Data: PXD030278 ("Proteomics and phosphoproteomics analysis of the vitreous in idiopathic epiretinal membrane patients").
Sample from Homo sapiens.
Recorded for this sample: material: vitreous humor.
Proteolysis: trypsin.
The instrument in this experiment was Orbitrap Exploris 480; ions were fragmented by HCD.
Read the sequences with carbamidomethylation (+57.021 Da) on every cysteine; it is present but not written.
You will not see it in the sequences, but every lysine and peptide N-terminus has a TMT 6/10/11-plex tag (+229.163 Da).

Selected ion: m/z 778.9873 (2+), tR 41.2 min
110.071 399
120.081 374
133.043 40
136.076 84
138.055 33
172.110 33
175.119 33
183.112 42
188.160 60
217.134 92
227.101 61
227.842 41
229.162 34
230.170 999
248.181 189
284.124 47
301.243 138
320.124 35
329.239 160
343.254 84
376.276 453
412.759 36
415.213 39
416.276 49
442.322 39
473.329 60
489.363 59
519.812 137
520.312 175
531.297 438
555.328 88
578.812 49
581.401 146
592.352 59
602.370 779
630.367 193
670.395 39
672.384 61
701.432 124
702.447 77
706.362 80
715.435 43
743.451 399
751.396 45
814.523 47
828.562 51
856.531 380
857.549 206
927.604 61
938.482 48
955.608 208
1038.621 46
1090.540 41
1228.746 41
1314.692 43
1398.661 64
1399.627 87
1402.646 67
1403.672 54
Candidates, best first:
1. VSDVLLVPEK (99%)
Modifications: only the fixed ones | Explained intensity: 56% | Bond coverage: 8 of 9 | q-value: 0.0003 | Protein match: Amyloid beta precursor like protein 2 (APLP2, Q06481) | Precursor neutral mass: 1555.960 Da | Termini: one end was not made by the enzyme | Residues the ladder does not order: P8-E9
Fragment assignments: 227.101 PE internal | 230.170 intact tag | 301.243 a1 | 329.239 b1 | 376.276 y1 | 416.276 b2 | 531.297 b3 | 602.370 y3 | 630.367 b4 | 701.432 y4 | 743.451 b5 | 814.523 y5 | 856.531 b6 | 927.604 y6 | 955.608 b7 | 1228.746 y9